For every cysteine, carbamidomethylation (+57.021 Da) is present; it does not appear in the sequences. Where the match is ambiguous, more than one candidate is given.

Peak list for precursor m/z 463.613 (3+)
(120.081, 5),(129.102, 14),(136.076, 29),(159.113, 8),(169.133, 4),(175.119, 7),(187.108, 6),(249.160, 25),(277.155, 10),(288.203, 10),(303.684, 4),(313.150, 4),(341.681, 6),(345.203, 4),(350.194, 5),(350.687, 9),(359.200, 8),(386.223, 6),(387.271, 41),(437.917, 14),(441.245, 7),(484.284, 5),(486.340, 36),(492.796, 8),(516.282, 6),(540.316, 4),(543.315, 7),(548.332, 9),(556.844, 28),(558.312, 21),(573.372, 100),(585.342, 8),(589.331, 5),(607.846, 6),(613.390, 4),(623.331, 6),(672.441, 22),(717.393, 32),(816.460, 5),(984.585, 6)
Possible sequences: {"YLKPSQVSVVIR": "almost certain"}
Chemical formula: C64H109N17O17 | Theoretical neutral mass: 1387.8187 Da | Share of listed intensity explained: 78% | Cleavages seen: 10 of 11 | Order not shown by the fragments: P4-S5
Fragment assignments:
* 136.076 = imm(Y)
* 159.113 = int VS-CO
* 175.119 = y1
* 187.108 = int VS
* 249.160 = a2
* 277.155 = b2
* 288.203 = y2
* 313.150 = int PSQ
* 350.194 = b6-H2O 2+
* 350.687 = b6-NH3 2+
* 359.200 = b6 2+
* 387.271 = y3
* 441.245 = int KPSQ
* 486.340 = y4
* 492.796 = y9 2+
* 548.332 = y10-NH3 2+
* 556.844 = y10 2+
* 573.372 = y5
* 589.331 = b5
* 613.390 = y11 2+
* 672.441 = y6
* 717.393 = b6
* 816.460 = b7
* 984.585 = y9

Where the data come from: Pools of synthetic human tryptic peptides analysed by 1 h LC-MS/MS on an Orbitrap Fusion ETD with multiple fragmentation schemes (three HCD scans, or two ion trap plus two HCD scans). The sample: run type: standard. Ion dissociation was performed by HCD. Sample: chemically synthesised peptides.